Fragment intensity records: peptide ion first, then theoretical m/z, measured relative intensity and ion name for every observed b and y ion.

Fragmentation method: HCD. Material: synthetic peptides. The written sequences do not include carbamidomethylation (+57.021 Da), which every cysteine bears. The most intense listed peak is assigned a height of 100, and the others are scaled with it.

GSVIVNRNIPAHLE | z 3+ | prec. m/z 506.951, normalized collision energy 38
145.061 Th, 30 <b2>
148.060 Th, 88 <y1>
244.129 Th, 37 <b3>
261.145 Th, 37 <y2>
283.650 Th, 7 <y5 2+>
357.213 Th, 15 <b4>
398.203 Th, 75 <y3>
469.241 Th, 18 <y4>
532.286 Th, 28 <y9 2+>
566.293 Th, 100 <y5>
581.820 Th, 48 <y10 2+>
638.362 Th, 64 <y11 2+>
679.377 Th, 17 <y6>
686.396 Th, 32 <b13 2+>
687.896 Th, 10 <y12 2+>
840.469 Th, 28 <b8>

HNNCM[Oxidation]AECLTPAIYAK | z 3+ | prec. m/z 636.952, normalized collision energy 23
147.113 Th, 4 <y1>
218.150 Th, 4 <y2>
331.697 Th, 23 <y6 2+>
337.113 Th, 19 <b5 2+>
366.152 Th, 2 <b3>
372.631 Th, 17 <b6 2+>
381.213 Th, 9 <y3>
382.221 Th, 19 <y7 2+>
437.153 Th, 38 <b7 2+>
438.763 Th, 2 <y8 2+>
494.297 Th, 3 <y4>
517.168 Th, 30 <b8 2+>
518.778 Th, 11 <y9 2+>
526.183 Th, 5 <b4>
565.334 Th, 3 <y5>
573.710 Th, 16 <b9 2+>
583.300 Th, 2 <y10 2+>
624.234 Th, 55 <b10 2+>
662.387 Th, 100 <y6>
673.218 Th, 24 <b5>
708.279 Th, 2 <b12 2+>
744.255 Th, 24 <b6>
763.435 Th, 63 <y7>
873.298 Th, 34 <b7>
876.519 Th, 31 <y8>
1033.328 Th, 24 <b8>
1036.550 Th, 38 <y9>
1146.412 Th, 8 <b9>
1165.592 Th, 6 <y10>
1236.629 Th, 2 <y11>
1247.460 Th, 7 <b10>

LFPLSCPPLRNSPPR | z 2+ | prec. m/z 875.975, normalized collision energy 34
175.119 Th, 80 <y1>
261.160 Th, 36 <b2>
369.224 Th, 27 <y3>
456.257 Th, 21 <y4>
517.299 Th, 35 <y9 2+>
597.314 Th, 23 <y10 2+>
648.350 Th, 25 <b11 2+>
745.898 Th, 100 <y13 2+>

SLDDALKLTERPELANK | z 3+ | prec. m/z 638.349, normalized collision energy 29
147.113 Th, 10 <y1>
201.123 Th, 29 <b2>
261.156 Th, 9 <y2>
316.150 Th, 8 <b3>
332.193 Th, 3 <y3>
431.177 Th, 5 <b4>
445.277 Th, 3 <y4>
478.762 Th, 1 <y8 2+>
502.214 Th, 7 <b5>
529.285 Th, 5 <y9 2+>
585.828 Th, 15 <y10 2+>
615.298 Th, 3 <b6>
621.838 Th, 4 <b11 2+>
649.875 Th, 25 <y11 2+>
671.372 Th, 6 <y6>
706.417 Th, 17 <y12 2+>
734.886 Th, 5 <b13 2+>
741.936 Th, 19 <y13 2+>
743.393 Th, 2 <b7>
791.428 Th, 9 <b14 2+>
799.449 Th, 23 <y14 2+>
826.946 Th, 13 <b15 2+>
856.477 Th, 4 <b8>
856.963 Th, 100 <y15 2+>
883.968 Th, 12 <b16 2+>
913.505 Th, 2 <y16 2+>
956.516 Th, 2 <y8>
957.525 Th, 1 <b9>
1057.564 Th, 6 <y9>
1170.648 Th, 9 <y10>
1298.743 Th, 2 <y11>

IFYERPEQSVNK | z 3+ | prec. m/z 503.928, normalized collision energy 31
147.113 Th, 12 <y1>
261.156 Th, 35 <y2>
261.160 Th, 35 <b2>
360.224 Th, 3 <y3>
401.209 Th, 1 <y7 2+>
447.256 Th, 4 <y4>
479.259 Th, 7 <y8 2+>
543.781 Th, 12 <y9 2+>
575.315 Th, 2 <y5>
625.312 Th, 100 <y10 2+>
625.314 Th, 100 <b10 2+>
698.846 Th, 73 <y11 2+>
801.410 Th, 5 <y7>
957.511 Th, 1 <y8>
1086.554 Th, 1 <y9>

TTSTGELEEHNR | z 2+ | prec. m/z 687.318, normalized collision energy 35
203.103 Th, 34 <b2>
289.162 Th, 15 <y2>
426.221 Th, 28 <y3>
542.755 Th, 20 <y9 2+>
555.263 Th, 30 <y4>
586.271 Th, 40 <y10 2+>
636.794 Th, 14 <y11 2+>
684.306 Th, 48 <y5>
797.390 Th, 47 <y6>
926.433 Th, 27 <y7>
983.454 Th, 100 <y8>
1084.502 Th, 41 <y9>
1085.475 Th, 16 <b10>
1171.534 Th, 90 <y10>

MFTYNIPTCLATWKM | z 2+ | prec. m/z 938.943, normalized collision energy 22
278.153 Th, 13 <y2>
279.116 Th, 7 <b2>
380.164 Th, 8 <b3>
464.233 Th, 5 <y3>
543.227 Th, 1 <b4>
565.280 Th, 10 <y4>
636.317 Th, 6 <y5>
657.270 Th, 8 <b5>
749.365 Th, 4 <y12 2+>
770.354 Th, 36 <b6>
799.889 Th, 6 <y13 2+>
864.418 Th, 1 <b14 2+>
873.423 Th, 1 <y14 2+>
909.432 Th, 3 <y7>
1107.533 Th, 100 <y9>
1128.485 Th, 1 <b9>
1220.617 Th, 12 <y10>
1241.569 Th, 1 <b10>
1312.606 Th, 4 <b11>
1334.660 Th, 13 <y11>
1413.654 Th, 1 <b12>
1497.723 Th, 4 <y12>
1598.771 Th, 4 <y13>
1599.733 Th, 4 <b13>

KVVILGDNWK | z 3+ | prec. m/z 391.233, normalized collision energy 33
147.113 Th, 35 <y1>
228.171 Th, 10 <b2>
281.635 Th, 1 <y4 2+>
327.239 Th, 48 <b3>
333.192 Th, 32 <y2>
423.229 Th, 2 <y7 2+>
440.323 Th, 98 <b4>
447.235 Th, 27 <y3>
522.298 Th, 3 <y9 2+>
553.407 Th, 3 <b5>
562.262 Th, 13 <y4>
619.283 Th, 100 <y5>
732.367 Th, 14 <y6>

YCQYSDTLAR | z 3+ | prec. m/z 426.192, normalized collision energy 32
175.119 Th, 72 <y1>
180.124 Th, 4 <y3 2+>
246.156 Th, 100 <y2>
324.101 Th, 68 <b2>
359.240 Th, 32 <y3>
452.160 Th, 61 <b3>
460.288 Th, 10 <y4>
575.315 Th, 8 <y5>
615.223 Th, 16 <b4>

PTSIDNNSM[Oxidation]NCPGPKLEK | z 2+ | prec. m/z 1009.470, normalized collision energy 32
147.113 Th, 9 <y1>
199.108 Th, 28 <b2>
276.155 Th, 11 <y2>
286.140 Th, 49 <b3>
389.239 Th, 24 <y3>
399.224 Th, 10 <b4>
514.251 Th, 39 <b5>
614.387 Th, 23 <y5>
628.294 Th, 13 <b6>
671.409 Th, 17 <y6>
752.848 Th, 10 <y13 2+>
768.461 Th, 100 <y7>
910.419 Th, 22 <y16 2+>
928.492 Th, 24 <y8>
936.417 Th, 11 <b17 2+>
960.943 Th, 16 <y17 2+>
1042.535 Th, 15 <y9>
1189.570 Th, 14 <y10>
1276.602 Th, 23 <y11>
1390.645 Th, 11 <y12>
1504.688 Th, 21 <y13>
1619.715 Th, 14 <y14>

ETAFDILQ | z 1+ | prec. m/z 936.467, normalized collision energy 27
147.076 Th, 20 <y1>
231.098 Th, 7 <b2>
260.160 Th, 37 <y2>
302.135 Th, 18 <b3>
373.245 Th, 9 <y3>
449.203 Th, 10 <b4>
488.271 Th, 9 <y4>
564.230 Th, 86 <b5>
635.340 Th, 8 <y5>
677.314 Th, 100 <b6>
706.377 Th, 3 <y6>
790.398 Th, 31 <b7>
807.425 Th, 1 <y7>